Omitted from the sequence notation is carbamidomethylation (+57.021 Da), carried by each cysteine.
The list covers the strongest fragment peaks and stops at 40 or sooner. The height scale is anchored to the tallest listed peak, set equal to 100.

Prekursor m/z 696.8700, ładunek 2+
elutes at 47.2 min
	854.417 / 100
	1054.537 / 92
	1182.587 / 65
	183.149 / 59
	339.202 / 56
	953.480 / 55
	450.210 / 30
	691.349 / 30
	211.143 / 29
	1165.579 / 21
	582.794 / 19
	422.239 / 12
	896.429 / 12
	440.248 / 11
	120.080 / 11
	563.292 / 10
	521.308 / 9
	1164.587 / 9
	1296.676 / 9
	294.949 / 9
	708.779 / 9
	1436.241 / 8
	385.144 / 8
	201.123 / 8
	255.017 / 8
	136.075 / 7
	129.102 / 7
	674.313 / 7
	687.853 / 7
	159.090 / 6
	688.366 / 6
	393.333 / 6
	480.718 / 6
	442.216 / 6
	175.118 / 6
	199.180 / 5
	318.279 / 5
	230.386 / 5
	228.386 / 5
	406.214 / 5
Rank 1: PLQTVYQLMSGR
Confidence: 0.99
Error: +1.7 ppm
Explained intensity: 82%
Cleavages seen: 8 of 11
From protein: Protein transport protein Sec16A (SEC16A, O15027)
Position in protein: 1674-1685
Marked peaks:
136.075 imm. Y
175.118 y1
183.149 a2
201.123 int(TV)
211.143 b2
339.202 b3
422.239 b4-H2O
440.248 b4
450.210 y4
521.308 b5-H2O
563.292 y5
582.794 y10-H2O++
687.853 p-H2O++
691.349 y6
854.417 y7
953.480 y8
1054.537 y9
1164.587 y10-H2O
1165.579 y10-NH3
1182.587 y10

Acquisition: Species sampled: Homo sapiens. Fragmentation: HCD.